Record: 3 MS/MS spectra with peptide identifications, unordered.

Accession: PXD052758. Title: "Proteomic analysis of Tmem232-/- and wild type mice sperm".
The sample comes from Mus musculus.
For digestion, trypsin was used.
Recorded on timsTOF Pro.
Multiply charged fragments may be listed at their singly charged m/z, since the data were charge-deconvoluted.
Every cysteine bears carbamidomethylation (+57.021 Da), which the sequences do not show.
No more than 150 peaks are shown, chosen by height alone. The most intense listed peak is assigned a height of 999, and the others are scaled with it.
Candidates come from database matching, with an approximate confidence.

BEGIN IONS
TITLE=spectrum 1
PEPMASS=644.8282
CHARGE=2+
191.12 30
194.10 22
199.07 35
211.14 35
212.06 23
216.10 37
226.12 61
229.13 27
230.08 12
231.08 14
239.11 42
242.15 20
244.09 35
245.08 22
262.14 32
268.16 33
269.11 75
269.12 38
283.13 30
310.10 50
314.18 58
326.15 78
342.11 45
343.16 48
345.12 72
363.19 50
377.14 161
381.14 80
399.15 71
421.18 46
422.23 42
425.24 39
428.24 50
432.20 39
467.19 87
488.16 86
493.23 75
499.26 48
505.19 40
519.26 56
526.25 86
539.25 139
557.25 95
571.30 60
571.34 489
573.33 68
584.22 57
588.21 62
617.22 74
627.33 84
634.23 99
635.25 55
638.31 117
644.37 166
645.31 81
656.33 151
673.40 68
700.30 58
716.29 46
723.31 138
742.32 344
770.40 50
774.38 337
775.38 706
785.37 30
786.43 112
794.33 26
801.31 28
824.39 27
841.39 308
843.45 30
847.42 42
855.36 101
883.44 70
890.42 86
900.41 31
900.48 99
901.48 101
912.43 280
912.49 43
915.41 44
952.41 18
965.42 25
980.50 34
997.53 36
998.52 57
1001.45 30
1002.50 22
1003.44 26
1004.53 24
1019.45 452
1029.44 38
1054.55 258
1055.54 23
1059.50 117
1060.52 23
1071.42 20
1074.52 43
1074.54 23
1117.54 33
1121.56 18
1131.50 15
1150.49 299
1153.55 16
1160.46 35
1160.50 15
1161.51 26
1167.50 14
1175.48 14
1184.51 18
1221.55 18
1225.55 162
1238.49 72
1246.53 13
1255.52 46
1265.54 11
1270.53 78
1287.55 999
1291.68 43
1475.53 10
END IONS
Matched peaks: y5 at 571.34; y10 at 1054.55; y7 at 786.43; y8 iso1 at 901.48; y8 at 900.48; y11++ at 571.30; b7-H2O at 700.30; y10-NH3++ at 519.26; y9 at 997.53; y9-NH3 at 980.50; y2 at 262.14
Best candidate: FSGPNNTPLVDK
Conf.: 90%
PTMs: none; Precursor error: -3.2 ppm; Bond coverage: 7 of 11; Species: Mus musculus

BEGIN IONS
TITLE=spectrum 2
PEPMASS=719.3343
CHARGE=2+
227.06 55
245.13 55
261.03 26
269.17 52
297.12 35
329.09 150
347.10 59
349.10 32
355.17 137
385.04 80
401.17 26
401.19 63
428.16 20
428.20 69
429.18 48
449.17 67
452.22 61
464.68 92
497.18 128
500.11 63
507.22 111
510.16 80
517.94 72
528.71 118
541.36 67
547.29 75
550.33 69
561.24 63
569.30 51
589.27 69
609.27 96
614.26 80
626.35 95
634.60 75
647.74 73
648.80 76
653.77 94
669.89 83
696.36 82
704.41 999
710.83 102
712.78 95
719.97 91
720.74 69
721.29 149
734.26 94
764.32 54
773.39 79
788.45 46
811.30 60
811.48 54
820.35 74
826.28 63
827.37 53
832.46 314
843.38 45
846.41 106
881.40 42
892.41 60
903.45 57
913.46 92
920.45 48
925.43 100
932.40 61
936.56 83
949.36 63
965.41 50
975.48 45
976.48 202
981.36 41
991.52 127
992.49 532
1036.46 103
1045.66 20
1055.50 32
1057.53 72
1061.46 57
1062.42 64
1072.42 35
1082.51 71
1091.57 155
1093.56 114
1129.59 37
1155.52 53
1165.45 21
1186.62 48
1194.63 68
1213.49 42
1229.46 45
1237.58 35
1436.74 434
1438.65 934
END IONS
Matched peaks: y6 at 704.41; y8 at 992.49; y7 at 832.46; b3-H2O at 329.09; b6 at 734.26; y4 at 550.33; b3 at 347.10; y8-NH3 at 975.48; b4-H2O at 428.16
Best candidate: EGCVCQPGYVLR
Conf.: 90%
PTMs: only the fixed ones; Precursor error: -0.0 ppm; Bond coverage: 5 of 11

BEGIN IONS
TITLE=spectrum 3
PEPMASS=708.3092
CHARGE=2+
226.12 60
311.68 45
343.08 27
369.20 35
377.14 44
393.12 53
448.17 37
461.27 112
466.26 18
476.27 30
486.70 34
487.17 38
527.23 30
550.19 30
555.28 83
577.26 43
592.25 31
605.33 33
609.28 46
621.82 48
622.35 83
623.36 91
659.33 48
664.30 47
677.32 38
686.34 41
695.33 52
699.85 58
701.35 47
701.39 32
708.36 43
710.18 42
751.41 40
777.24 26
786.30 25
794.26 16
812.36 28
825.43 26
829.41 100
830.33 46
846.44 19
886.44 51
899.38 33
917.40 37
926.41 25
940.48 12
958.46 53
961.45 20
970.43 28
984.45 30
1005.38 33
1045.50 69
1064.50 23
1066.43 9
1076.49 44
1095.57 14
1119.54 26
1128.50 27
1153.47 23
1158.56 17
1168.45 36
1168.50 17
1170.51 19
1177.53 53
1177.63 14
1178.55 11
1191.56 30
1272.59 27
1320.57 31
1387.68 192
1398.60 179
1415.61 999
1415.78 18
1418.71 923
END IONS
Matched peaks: y5 at 622.35; y10-NH3++ at 577.26; b4 at 448.17; y3 at 369.20; y5-NH3 at 605.33; b7-NH3 at 777.24; y10-NH3 at 1153.47; y10 at 1170.51; b7 at 794.26
Best candidate: NMMAACDPRHGR
Conf.: 90%
PTMs: only the fixed ones; Precursor error: +1.6 ppm; Bond coverage: 4 of 11